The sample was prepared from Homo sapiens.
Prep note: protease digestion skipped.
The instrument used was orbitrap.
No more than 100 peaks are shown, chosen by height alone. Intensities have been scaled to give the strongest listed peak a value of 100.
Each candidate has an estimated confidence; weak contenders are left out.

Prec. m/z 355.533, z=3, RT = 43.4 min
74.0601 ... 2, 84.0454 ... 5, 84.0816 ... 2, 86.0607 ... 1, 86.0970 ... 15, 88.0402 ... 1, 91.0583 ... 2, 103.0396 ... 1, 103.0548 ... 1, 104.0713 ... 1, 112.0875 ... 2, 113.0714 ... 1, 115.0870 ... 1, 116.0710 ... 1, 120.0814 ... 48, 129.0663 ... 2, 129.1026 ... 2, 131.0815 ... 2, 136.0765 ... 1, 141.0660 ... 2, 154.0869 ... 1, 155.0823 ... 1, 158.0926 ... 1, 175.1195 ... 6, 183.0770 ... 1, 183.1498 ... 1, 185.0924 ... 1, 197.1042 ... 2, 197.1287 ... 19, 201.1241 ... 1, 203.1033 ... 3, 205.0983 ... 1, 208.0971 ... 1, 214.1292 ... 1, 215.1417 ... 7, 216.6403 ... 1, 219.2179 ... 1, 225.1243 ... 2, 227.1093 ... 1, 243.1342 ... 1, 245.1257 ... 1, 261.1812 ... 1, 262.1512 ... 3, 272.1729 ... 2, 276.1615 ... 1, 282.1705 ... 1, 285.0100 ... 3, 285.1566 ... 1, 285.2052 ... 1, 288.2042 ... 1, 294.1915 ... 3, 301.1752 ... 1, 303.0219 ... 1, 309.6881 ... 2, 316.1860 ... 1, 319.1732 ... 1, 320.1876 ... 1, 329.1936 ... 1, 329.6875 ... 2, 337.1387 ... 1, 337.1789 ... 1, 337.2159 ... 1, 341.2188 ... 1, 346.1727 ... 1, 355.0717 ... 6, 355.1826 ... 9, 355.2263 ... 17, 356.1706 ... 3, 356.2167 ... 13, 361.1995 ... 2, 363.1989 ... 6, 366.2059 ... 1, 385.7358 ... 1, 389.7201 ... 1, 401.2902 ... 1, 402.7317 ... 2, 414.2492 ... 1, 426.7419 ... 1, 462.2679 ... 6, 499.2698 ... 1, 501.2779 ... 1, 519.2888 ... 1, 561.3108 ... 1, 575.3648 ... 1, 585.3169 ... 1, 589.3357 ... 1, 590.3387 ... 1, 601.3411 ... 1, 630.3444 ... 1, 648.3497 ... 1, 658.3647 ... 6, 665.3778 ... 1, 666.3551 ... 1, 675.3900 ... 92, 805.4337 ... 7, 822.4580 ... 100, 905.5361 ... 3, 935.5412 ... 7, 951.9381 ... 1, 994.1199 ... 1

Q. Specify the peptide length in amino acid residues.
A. 9 residues in total.

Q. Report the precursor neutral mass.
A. Computed: 1063.577 Da. Method: (m/z − 1.00728) × 3.

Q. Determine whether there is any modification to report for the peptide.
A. No, there is none to report.

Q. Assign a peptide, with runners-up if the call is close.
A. ELFGRVTSR
Probability correct: 0.99
Alternatives: none found

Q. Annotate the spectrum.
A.
74.0601: immonium T
84.0454: immonium E-H2O
86.0970: immonium L/I
112.0875: immonium R-NH3
120.0814: immonium F
158.0926: y1-NH3
175.1195: y1
201.1241: internal-VT
205.0983: internal-FG
214.1292: internal-GR
215.1417: a2
225.1243: b2-H2O
243.1342: b2
245.1257: y2-NH3
262.1512: y2
301.1752: y5-NH3++
309.6881: y5++
329.1936: y6-H2O++
329.6875: y6-NH3++
346.1727: y3-NH3
361.1995: internal-FGR
363.1989: y3
402.7317: y7-H2O++
414.2492: internal-GRVT
462.2679: y4
585.3169: b5-H2O
601.3411: y5-NH3
658.3647: y6-NH3
675.3900: y6
805.4337: y7-NH3
822.4580: y7
935.5412: y8

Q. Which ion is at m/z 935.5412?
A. The peak at m/z 935.5412 comes from y8, that is, the last 8 residues (LFGRVTSR), charge 1+.

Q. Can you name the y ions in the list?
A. y1, y2, y3, y4, y5, y6, y7 and y8.

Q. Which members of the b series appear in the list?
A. b2.

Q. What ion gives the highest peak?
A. You are looking at y7 at m/z 822.4580, which corresponds to the last 7 residues (FGRVTSR), charge 1+.